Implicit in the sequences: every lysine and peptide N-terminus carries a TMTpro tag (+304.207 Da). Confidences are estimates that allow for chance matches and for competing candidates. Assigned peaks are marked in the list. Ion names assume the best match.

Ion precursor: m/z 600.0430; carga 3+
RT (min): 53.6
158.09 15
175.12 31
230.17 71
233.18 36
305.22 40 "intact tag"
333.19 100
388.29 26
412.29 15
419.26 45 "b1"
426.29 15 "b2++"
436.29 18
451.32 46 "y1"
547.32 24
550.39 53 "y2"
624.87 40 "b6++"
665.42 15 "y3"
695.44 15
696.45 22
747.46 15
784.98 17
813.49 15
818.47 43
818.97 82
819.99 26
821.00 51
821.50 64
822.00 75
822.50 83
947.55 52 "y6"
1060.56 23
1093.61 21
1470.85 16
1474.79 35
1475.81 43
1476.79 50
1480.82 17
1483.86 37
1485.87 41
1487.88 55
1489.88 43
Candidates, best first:
1) NKPNADVK (0.99)
PTMs: only the fixed ones | Chemical formula: C61[13C]21H139N15[15N]6O22 | Monoisotopic mass: 1797.0930 Da | Error: +7.9 ppm | Intensity explained: 20% | Cleavages seen: 5 of 7 | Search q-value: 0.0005 | Protein match: Glucose 1,6-bisphosphate synthase (Pgm2l1, Q8CAA7) | Protein's organism: Mus musculus | Measured neutral mass: 1797.107 Da | Order not fixed by the main ion series: P3-A5

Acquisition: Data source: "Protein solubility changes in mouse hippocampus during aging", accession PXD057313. The sample is from Mus musculus. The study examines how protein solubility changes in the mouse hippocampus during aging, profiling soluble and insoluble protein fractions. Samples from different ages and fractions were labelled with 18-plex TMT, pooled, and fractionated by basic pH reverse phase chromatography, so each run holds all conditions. Sample details: run type: fraction series; material: hippocampus; fraction: 6. The enzyme used for digestion was trypsin. Which instrument and fragmentation? Orbitrap Exploris 480 and HCD.